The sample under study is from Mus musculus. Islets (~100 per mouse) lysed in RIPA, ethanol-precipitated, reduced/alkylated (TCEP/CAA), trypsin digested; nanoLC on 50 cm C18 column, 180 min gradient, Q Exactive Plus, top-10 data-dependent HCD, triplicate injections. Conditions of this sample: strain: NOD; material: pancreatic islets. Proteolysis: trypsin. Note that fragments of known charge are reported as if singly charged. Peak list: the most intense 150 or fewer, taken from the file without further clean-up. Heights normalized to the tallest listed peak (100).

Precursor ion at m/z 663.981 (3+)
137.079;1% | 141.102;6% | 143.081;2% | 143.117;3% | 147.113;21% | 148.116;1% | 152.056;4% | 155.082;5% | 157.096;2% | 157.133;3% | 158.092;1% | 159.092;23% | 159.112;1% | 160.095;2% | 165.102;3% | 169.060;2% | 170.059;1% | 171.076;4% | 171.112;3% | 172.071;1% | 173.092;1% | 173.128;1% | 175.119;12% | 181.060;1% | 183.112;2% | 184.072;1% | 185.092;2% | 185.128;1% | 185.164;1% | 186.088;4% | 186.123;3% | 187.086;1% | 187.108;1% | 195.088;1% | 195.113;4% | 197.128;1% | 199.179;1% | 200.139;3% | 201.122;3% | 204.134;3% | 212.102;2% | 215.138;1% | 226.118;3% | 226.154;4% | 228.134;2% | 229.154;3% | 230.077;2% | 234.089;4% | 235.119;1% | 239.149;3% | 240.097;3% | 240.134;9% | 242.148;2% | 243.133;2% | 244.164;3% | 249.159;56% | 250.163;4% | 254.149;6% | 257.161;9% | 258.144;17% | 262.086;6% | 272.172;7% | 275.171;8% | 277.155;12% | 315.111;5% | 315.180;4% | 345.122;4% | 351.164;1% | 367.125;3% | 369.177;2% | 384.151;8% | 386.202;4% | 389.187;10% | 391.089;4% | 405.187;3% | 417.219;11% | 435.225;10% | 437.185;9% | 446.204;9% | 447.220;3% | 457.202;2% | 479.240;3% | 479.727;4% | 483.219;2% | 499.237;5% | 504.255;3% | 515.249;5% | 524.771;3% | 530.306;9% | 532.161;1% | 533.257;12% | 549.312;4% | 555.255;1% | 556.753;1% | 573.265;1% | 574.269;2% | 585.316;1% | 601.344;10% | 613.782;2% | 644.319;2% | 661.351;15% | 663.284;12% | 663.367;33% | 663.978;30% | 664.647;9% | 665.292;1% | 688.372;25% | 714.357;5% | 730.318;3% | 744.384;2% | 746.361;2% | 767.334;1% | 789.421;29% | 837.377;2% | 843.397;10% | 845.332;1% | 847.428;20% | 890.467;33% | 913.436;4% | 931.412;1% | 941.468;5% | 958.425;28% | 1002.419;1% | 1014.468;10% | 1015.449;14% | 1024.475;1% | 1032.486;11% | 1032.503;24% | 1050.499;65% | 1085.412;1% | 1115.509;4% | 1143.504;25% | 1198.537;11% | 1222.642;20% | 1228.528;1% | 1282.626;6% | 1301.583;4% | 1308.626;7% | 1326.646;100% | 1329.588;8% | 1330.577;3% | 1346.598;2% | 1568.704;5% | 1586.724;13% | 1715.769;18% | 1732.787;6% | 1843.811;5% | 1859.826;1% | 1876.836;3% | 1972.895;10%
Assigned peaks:
m/z 663.978: prec³⁺
m/z 958.425: b7
m/z 1143.504: b9
m/z 1032.503: y8
m/z 159.092: imm(W)
m/z 147.113: y1
m/z 847.428: y6
m/z 1715.769: b13
m/z 258.144: y2-NH3
m/z 661.351: y5
m/z 1015.449: b8
m/z 1586.724: b12
m/z 533.257: y4
m/z 843.397: b6
m/z 257.161: y2-H2O
m/z 275.171: y2
m/z 1329.588: b10
m/z 272.172: a2
m/z 1843.811: b14
m/z 1568.704: b12-H2O
m/z 714.357: b5
m/z 515.249: y4-H2O
m/z 386.202: y3-H2O
m/z 1115.509: a9
m/z 1301.583: a10
m/z 1876.836: y14
m/z 479.240: y7-H2O²⁺
m/z 574.269: y9²⁺
m/z 837.377: y13-NH3²⁺
m/z 644.319: y5-NH3
m/z 160.095: imm(W) isotope
m/z 573.265: int WKEE
m/z 1859.826: y14-NH3
m/z 585.316: b4
m/z 148.116: y1 isotope
Putative peptide: LWREEEDGQWKEEQK
Confidence: confident
Close rivals: none close
Modifications: none
Elemental formula: C87H128N24O30
Theoretical neutral mass: 1988.9228 Da
Matched intensity: 31%
Bond coverage: 12 of 14
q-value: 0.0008
Taxon: Mus musculus
Precursor neutral mass: 1988.921 Da